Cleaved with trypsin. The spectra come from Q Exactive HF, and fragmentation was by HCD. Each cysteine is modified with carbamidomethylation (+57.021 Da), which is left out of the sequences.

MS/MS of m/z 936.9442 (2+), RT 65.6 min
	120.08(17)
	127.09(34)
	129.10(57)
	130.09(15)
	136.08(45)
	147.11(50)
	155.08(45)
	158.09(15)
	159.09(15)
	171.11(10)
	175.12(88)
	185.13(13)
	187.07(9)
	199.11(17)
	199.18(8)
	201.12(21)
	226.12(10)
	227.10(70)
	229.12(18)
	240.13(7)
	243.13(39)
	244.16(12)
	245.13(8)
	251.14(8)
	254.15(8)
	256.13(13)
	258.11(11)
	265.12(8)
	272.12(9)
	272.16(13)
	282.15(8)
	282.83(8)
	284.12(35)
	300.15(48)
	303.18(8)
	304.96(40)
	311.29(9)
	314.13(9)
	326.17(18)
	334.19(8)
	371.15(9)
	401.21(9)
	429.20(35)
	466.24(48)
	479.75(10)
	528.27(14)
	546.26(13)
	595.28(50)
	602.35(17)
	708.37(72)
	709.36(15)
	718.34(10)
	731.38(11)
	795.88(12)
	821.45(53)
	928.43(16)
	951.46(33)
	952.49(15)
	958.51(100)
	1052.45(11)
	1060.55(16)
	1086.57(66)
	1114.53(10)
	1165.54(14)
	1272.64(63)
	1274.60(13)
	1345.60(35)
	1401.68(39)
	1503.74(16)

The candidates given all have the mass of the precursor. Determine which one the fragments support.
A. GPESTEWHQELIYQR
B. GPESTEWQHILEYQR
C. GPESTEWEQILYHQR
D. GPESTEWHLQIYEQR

GPESTEWQHILEYQR, option B. Number of matched b and y ions: 11 for A, 16 for B, 8 for C and 11 for D.

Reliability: confident
Fragment assignments: 175.12 = y(1); 303.18 = y(2); 466.24 = y(3); 595.28 = y(4); 708.37 = y(5); 821.45 = y(6); 958.51 = y(7); 479.75 = y(7)^2+; 1086.57 = y(8); 1272.64 = y(9); 1401.68 = y(10); 155.08 = b(2); 284.12 = b(3); 371.15 = b(4); 1052.45 = b(9); 1165.54 = b(10); 158.09 = y(1)-17; 127.09 = a(2); 256.13 = a(3); 928.43 = parent-17^2+; 199.11 = internal PE-28; 227.10 = internal PE; 243.13 = internal LE; 314.13 = internal PES; 136.08 = imm Y; 159.09 = imm W